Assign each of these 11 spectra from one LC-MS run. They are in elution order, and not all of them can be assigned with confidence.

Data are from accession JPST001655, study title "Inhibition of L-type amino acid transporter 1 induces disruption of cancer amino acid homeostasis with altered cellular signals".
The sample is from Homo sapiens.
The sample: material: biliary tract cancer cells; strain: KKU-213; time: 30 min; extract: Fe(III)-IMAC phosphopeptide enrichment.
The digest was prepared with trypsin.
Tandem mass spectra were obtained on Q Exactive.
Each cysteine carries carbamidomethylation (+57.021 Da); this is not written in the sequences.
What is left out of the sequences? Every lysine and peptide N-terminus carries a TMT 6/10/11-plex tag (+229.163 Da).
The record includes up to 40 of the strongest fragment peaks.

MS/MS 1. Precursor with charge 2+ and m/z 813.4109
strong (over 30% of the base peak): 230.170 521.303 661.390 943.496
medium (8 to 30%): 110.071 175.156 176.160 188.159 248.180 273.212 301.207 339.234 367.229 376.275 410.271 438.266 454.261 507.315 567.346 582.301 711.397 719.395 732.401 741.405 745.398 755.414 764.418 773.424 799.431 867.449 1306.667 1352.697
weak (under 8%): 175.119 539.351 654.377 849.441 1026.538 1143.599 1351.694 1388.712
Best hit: HSLSGSS(+79.97)PGMK - 0.85; alternatively HSLSGS(+79.97)SPGMK - 0.10
Positional isomers that this scan does not fully resolve.
Mods: phosphorylation on S7 | Measured neutral mass: 1624.807 Da
Assigned peaks, assuming the first: 376.275: y1+, 507.315: y2+, 661.390: y4+, 367.229: b1+, 454.261: b2+, 567.346: b3+, 654.377: b4+, 711.397: b5+, 867.449: b7-H3PO4+, 339.234: a1+, 539.351: a3+, 764.418: precursor-H3PO4++, 110.071: imm H, 230.170: tag ion

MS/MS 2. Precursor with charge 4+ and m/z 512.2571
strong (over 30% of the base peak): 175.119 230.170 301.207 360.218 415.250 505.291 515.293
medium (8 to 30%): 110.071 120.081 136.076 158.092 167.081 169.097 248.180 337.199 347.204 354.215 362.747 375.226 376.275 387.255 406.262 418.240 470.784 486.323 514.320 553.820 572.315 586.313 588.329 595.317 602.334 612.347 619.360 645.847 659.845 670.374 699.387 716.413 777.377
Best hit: ANVSS(+79.97)PHREFPPATAR - 0.80; alternatively ANVS(+79.97)SPHREFPPATAR - 0.20
Positional isomers that this scan does not fully resolve.
Measured neutral mass: 2044.999 Da
Assigned peaks, assuming the first: 175.119: y1+, 347.204: y3+, 418.240: y4+, 515.293: y5+, 612.347: y6+, 301.207: b1+, 415.250: b2+, 514.320: b3+, 158.092: y1-NH3+, 595.317: y6-NH3+, 670.374: b5-H3PO4+, 387.255: a2+, 486.323: a3+, 169.097: PA internal, 110.071: imm H, 120.081: imm F, 230.170: tag ion

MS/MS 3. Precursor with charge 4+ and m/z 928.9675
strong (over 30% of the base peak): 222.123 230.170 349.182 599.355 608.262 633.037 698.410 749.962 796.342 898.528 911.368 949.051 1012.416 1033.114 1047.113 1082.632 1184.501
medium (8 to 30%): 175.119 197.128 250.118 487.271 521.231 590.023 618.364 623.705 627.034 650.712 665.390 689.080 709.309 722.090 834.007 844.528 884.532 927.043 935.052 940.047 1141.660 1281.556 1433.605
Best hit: QEKPAEKPAETPVATS(+79.97)PTATDSTSGDSSR - 0.90; alternatively QEKPAEKPAETPVAT(+79.97)SPTATDSTSGDSSR - 0.10
Positional isomers that this scan does not fully resolve.
Mods: phosphorylation on S16 | Measured neutral mass: 3711.841 Da
Assigned peaks, assuming the first: 175.119: y1+, 349.182: y3+, 521.231: y5+, 608.262: y6+, 709.309: y7+, 796.342: y8+, 911.368: y9+, 1012.416: y10+, 1184.501: y12+, 1281.556: y13+, 487.271: b2+, 844.528: b3+, 1141.660: b6+, 749.962: b7++, 834.007: b9++, 898.528: b10++, 599.355: b10+++, 949.051: b11++, 633.037: b11+++, 665.390: b12+++, 1047.113: b13++, 698.410: b13+++, 1082.632: b14++, 722.090: b14+++, 940.047: b11-H2O++, 197.128: PV internal, 230.170: tag ion

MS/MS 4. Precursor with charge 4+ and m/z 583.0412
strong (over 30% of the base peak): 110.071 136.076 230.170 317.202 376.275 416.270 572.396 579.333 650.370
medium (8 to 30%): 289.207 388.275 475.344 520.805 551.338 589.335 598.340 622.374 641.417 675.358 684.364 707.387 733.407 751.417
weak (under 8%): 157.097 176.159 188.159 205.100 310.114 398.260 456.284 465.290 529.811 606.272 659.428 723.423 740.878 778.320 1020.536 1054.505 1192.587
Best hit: SVYATMGDHENRS(+79.97)PVK - 0.99
Mods: phosphorylation on S13 | Measured neutral mass: 2328.136 Da
Assigned peaks: 376.275: y1+, 475.344: y2+, 572.396: y3+, 317.202: b1+, 416.270: b2+, 579.333: b3+, 650.370: b4+, 751.417: b5+, 1054.505: b8+, 641.417: y4-H3PO4+, 456.284: y6-H3PO4++, 520.805: y7-H3PO4++, 589.335: y8-H3PO4++, 675.358: y10-H3PO4++, 740.878: y11-H3PO4++, 398.260: b2-H2O+, 733.407: b5-H2O+, 289.207: a1+, 388.275: a2+, 551.338: a3+, 622.374: a4+, 723.423: a5+, 310.114: GDH internal, 110.071: imm H, 136.076: imm Y, 230.170: tag ion

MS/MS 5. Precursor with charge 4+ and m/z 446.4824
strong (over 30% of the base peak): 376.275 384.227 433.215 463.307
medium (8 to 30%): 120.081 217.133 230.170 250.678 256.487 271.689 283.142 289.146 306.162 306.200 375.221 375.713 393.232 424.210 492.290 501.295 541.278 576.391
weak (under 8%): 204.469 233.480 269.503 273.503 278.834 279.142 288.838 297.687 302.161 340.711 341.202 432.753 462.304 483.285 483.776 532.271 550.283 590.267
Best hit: RRS(+79.97)SS(+79.97)PFLSK - 0.70; alternatively RRSS(+79.97)S(+79.97)PFLSK - 0.15; alternatively RRS(+79.97)S(+79.97)SPFLSK - 0.15
Positional isomers that this scan does not fully resolve.
Measured neutral mass: 1781.900 Da
Assigned peaks, assuming the first: 376.275: y1+, 463.307: y2+, 576.391: y3+, 271.689: b2++, 306.200: b3-H3PO4++, 433.215: b5-H3PO4++, 120.081: imm F, 230.170: tag ion

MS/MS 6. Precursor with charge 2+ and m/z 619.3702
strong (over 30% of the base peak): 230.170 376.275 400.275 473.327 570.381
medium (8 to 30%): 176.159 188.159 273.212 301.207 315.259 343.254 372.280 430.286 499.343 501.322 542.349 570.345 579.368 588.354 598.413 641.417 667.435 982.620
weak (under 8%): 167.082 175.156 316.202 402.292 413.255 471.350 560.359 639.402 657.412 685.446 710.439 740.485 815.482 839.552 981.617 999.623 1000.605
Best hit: AVVVS(+79.97)PK - 0.99
Mods: phosphorylation on S5 | Measured neutral mass: 1236.726 Da
Assigned peaks: 376.275: y1+, 473.327: y2+, 301.207: b1+, 400.275: b2+, 499.343: b3+, 598.413: b4+, 542.349: y3-H3PO4+, 641.417: y4-H3PO4+, 740.485: y5-H3PO4+, 839.552: y6-H3PO4+, 667.435: b5-H3PO4+, 273.212: a1+, 372.280: a2+, 471.350: a3+, 570.381: precursor-H3PO4++, 230.170: tag ion

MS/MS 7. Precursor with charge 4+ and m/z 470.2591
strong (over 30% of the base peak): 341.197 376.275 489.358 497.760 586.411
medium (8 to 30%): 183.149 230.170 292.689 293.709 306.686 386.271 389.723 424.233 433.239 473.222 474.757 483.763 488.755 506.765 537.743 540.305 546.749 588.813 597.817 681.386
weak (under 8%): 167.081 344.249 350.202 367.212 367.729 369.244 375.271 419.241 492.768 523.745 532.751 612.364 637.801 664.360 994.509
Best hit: RPES(+79.97)PSEISPIK - 0.99
Mods: phosphorylation on S4 | Measured neutral mass: 1877.007 Da
Assigned peaks: 376.275: y1+, 489.358: y2+, 586.411: y3+, 293.709: y3++, 386.271: b1+, 612.364: b3+, 306.686: b3++, 546.749: b7++, 681.386: b4-H3PO4+, 341.197: b4-H3PO4++, 389.723: b5-H3PO4++, 433.239: b6-H3PO4++, 473.222: b6-H2O++, 994.509: b7-H3PO4+, 497.760: b7-H3PO4++, 537.743: b7-H2O++, 597.817: b9-H3PO4++, 637.801: b9-H2O++, 230.170: tag ion

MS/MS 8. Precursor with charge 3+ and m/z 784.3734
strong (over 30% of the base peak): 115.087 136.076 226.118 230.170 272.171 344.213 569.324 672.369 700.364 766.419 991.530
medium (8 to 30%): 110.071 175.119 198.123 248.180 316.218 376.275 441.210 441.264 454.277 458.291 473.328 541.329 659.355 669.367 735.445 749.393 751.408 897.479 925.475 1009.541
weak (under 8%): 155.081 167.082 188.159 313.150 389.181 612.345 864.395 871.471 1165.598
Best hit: NPQMPQYSSPQPGSALS(+79.97)PR - 0.98
Mods: phosphorylation on S17 | Measured neutral mass: 2350.098 Da
Assigned peaks: 175.119: y1+, 272.171: y2+, 864.395: y8+, 344.213: b1+, 441.264: b2+, 569.324: b3+, 700.364: b4+, 925.475: b6+, 454.277: y4-H3PO4+, 612.345: y6-H3PO4+, 669.367: y7-H3PO4+, 766.419: y8-H3PO4+, 991.530: y10-H3PO4+, 1165.598: y12-H3PO4+, 316.218: a1+, 541.329: a3+, 672.369: a4+, 897.479: a6+, 155.081: PG internal, 198.123: PQ-CO internal, 226.118: PQ internal, 313.150: SPQ internal, 389.181: PQY internal, 136.076: imm Y, 230.170: tag ion

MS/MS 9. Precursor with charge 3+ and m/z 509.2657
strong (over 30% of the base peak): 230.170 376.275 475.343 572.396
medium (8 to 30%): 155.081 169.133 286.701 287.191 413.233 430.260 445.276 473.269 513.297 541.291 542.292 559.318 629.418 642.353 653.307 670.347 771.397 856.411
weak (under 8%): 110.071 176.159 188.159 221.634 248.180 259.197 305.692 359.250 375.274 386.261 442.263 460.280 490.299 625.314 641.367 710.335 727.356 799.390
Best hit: GWS(+79.97)QEGPVK - 0.99
Mods: phosphorylation on S3 | Measured neutral mass: 1524.775 Da
Assigned peaks: 376.275: y1+, 475.343: y2+, 572.396: y3+, 286.701: y3++, 629.418: y4+, 287.191: b1+, 473.269: b2+, 359.250: y1-NH3+, 542.292: b3-H3PO4+, 670.347: b4-H3PO4+, 799.390: b5-H3PO4+, 856.411: b6-H3PO4+, 259.197: a1+, 445.276: a2+, 155.081: GP internal, 230.170: tag ion

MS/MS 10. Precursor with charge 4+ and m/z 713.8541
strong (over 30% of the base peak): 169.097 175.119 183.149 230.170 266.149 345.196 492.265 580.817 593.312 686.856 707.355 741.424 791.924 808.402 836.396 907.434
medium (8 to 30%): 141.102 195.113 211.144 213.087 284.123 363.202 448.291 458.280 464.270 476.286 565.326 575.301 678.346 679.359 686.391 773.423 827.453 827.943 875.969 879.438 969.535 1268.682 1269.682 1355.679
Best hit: DFTNEAPPAPLPDASASPLS(+79.97)PHRR - 0.40; alternatively DFTNEAPPAPLPDASAS(+79.97)PLSPHRR - 0.40; alternatively DFTNEAPPAPLPDAS(+79.97)ASPLSPHRR - 0.15
Positional isomers that this scan does not fully resolve.
Measured neutral mass: 2851.387 Da
Assigned peaks, assuming the first: 175.119: y1+, 565.326: y4+, 345.196: b1+, 492.265: b2+, 593.312: b3+, 707.355: b4+, 836.396: b5+, 907.434: b6+, 580.817: y11-H3PO4++, 686.856: y13-H3PO4++, 791.924: y15-H3PO4++, 875.969: y17-H3PO4++, 575.301: b3-H2O+, 464.270: a2+, 679.359: a4+, 808.402: a5+, 879.438: a6+, 141.102: AP-CO internal, 169.097: AP internal, 183.149: PL-CO internal, 195.113: PP internal, 211.144: PL internal, 213.087: PD internal, 266.149: APP internal, 284.123: PDA internal, 363.202: PPAP internal, 476.286: PPAPL internal, 230.170: tag ion

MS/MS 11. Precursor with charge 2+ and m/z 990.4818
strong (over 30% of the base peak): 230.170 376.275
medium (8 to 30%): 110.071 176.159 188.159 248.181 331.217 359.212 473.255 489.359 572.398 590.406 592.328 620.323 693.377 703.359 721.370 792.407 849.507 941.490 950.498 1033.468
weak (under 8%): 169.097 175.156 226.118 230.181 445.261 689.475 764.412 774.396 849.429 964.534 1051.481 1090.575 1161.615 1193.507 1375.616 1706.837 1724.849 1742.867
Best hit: ENFTAGS(+79.97)DCVTLK - 0.99
Mods: phosphorylation on S7 | Measured neutral mass: 1978.949 Da
Assigned peaks: 376.275: y1+, 489.359: y2+, 590.406: y3+, 689.475: y4+, 849.507: y5+, 964.534: y6+, 359.212: b1+, 473.255: b2+, 620.323: b3+, 721.370: b4+, 792.407: b5+, 849.429: b6+, 572.398: y3-H2O+, 1090.575: y8-H3PO4+, 1161.615: y9-H3PO4+, 703.359: b4-H2O+, 774.396: b5-H2O+, 1033.468: b8-H3PO4+, 1193.507: b9-H3PO4+, 331.217: a1+, 445.261: a2+, 592.328: a3+, 693.377: a4+, 764.412: a5+, 941.490: precursor-H3PO4++, 230.170: tag ion